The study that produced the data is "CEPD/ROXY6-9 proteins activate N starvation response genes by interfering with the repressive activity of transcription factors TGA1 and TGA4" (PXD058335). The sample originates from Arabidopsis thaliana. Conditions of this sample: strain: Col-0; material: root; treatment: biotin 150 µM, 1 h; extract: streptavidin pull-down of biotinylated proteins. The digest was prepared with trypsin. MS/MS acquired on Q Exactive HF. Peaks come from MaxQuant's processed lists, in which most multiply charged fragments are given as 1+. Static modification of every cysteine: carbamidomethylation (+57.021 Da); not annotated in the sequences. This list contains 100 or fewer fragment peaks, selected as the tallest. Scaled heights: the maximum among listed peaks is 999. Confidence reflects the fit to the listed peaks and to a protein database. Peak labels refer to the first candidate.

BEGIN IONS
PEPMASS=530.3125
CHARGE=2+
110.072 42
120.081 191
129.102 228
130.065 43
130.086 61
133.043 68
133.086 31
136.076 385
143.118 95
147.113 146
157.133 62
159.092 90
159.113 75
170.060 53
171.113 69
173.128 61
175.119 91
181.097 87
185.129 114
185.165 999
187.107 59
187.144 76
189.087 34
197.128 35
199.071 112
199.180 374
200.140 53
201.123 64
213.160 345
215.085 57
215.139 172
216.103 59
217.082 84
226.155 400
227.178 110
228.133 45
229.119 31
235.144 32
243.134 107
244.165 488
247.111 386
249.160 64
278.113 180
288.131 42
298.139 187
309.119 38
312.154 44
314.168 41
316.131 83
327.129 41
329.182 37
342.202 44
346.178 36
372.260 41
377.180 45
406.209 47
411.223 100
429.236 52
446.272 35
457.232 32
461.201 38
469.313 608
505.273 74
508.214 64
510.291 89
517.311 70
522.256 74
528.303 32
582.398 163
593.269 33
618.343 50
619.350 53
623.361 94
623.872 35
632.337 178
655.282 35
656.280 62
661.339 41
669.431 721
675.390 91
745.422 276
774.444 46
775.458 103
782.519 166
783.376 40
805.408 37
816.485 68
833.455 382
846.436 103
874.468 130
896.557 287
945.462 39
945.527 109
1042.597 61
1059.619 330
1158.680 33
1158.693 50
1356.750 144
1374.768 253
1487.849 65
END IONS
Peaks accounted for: 129.102 = y1-18 | 130.086 = y1-17 | 136.076 = imm(Y) | 147.113 = y1 | 226.155 = y2-18 | 244.165 = y2 | 278.113 = b2 | 372.260 = y3 | 461.201 = b4-17 | 469.313 = y4 | 582.398 = y5 | 669.431 = y6 | 782.519 = y7 | 896.557 = y8 | 1059.619 = precursor
Assignment: YNISLPKPK
Confidence: 99%
Also possible: none found
Formula: C50H82N12O13 | Precursor mass error: -1.9 ppm | Bond coverage: 8 of 8 | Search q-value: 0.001